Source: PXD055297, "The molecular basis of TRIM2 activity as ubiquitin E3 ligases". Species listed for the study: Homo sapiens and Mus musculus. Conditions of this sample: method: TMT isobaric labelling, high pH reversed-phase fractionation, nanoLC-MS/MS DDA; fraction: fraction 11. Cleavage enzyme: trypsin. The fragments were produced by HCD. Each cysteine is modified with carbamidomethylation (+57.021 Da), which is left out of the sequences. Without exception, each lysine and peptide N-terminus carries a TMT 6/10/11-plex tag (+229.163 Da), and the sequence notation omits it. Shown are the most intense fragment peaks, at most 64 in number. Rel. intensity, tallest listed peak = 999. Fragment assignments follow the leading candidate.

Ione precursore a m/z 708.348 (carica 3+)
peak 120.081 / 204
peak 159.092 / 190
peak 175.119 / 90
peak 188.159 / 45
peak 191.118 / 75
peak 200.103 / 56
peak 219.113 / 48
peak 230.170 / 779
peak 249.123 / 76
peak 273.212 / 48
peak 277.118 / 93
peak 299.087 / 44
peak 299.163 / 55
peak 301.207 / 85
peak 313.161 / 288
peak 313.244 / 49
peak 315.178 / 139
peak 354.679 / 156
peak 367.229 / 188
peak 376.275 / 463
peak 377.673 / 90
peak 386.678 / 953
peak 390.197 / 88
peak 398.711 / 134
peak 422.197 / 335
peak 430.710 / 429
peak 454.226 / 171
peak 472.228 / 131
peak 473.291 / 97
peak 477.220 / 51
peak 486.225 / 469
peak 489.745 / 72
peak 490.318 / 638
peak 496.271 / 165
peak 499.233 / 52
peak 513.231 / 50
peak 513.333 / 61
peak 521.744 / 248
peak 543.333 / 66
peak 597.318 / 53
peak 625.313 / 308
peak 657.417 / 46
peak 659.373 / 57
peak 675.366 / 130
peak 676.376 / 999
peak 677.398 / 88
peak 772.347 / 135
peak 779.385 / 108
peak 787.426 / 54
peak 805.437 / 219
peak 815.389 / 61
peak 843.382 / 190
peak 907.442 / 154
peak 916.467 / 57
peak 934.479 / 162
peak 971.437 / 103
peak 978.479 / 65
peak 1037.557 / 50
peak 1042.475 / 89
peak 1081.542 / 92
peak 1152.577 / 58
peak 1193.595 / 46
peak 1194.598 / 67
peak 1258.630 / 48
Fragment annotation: y1 +K (376.28); y2 +N (490.32); y4 +EW (805.44); y5 +E (934.48); y6 +F (1081.54); y7 +A (1152.58); b1 +H (367.23); b2 +E (496.27); b3 +E (625.31); b3²⁺ (313.16); b4 +M[Oxidation] (772.35); b4²⁺ (386.68); b5 +A (843.38); b5²⁺ (422.20); b6 +Q (971.44); b6²⁺ (486.23); b7 +A (1042.48); b7²⁺ (521.74); y2-NH3 (473.29); y3-NH3 (659.37); y4-H2O (787.43); y5-H2O (916.47); b4-H2O²⁺ (377.67); b5-CH4SO (779.39); b6-CH4SO (907.44); b6-H2O²⁺ (477.22); b7-CH4SO (978.48); b7-NH3²⁺ (513.23); a3 (597.32); a5 (815.39); int. AF-CO (191.12); int. AQ (200.10); int. AF (219.11); int. FE-CO (249.12); int. FE (277.12); imm F (120.08); imm W (159.09); cleaved tag (230.17)
First choice: HEEM[Oxidation]AQAFEEWNK (high)
Molecular formula: C88[13C]8H141N21[15N]2O29S | Calculated monoisotopic mass: 2122.0195 Da | Matched intensity: 69%